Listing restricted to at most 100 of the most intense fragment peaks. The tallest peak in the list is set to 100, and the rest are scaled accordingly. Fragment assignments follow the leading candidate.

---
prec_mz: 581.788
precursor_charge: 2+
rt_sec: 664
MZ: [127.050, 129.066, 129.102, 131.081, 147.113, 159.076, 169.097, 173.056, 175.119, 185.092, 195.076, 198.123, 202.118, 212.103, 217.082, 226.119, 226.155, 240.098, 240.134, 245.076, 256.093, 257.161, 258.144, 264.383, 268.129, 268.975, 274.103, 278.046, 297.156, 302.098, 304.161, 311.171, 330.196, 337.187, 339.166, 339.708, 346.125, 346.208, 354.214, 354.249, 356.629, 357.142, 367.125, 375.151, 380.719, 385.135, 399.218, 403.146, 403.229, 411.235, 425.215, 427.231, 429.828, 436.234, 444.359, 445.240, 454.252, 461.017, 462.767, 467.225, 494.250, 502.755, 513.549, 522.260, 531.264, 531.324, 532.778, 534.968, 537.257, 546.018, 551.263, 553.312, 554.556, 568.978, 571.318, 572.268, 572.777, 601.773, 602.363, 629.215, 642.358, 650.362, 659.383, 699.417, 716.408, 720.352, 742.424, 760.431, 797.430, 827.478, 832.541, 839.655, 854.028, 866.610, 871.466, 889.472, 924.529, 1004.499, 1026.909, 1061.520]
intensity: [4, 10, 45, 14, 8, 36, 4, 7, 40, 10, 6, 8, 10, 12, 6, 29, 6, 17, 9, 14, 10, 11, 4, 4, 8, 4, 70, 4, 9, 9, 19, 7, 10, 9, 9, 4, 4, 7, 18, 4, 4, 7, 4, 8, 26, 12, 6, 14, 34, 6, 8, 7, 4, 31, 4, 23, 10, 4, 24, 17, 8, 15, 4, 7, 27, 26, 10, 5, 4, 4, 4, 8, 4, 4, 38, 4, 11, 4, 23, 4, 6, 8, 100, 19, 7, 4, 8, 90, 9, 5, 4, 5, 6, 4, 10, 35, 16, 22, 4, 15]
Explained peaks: 175.119 is y1, 304.161 is y2, 403.229 is y3, 531.324 is y4, 602.363 is y5, 659.383 is y6, 330.196 is y6++, 760.431 is y7, 380.719 is y7++, 889.472 is y8, 445.240 is y8++, 1004.499 is y9, 502.755 is y9++, 1061.520 is y10, 531.264 is y10++, 159.076 is b2, 274.103 is b3, 403.146 is b4, 642.358 is y6-NH3, 742.424 is y7-H2O, 871.466 is y8-H2O, 436.234 is y8-H2O++, 522.260 is y10-H2O++, 256.093 is b3-H2O, 385.135 is b4-H2O, 131.081 is a2, 375.151 is a4, 129.066 is int GA, 173.056 is int GD, 217.082 is int DE-CO, 245.076 is int DE, 257.161 is int GAK, 302.098 is int GDE, 346.125 is int DET
Possible identities:
  TGDETGAKVER (firm, 99%)
Calculated monoisotopic mass: 1161.5626 Da | Explained intensity: 58% | Species: Homo sapiens | Observed mass: 1161.561 Da | Residues whose order the peaks leave open: none

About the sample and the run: The biological source of the sample is Homo sapiens. Recorded for this sample: clinical group: histologically normal; time: fetal; material: ovary; extract: basic reversed-phase peptide fractionation; method: basic reversed-phase fractionation, LTQ Orbitrap Elite; fraction: 02. These are HCD spectra.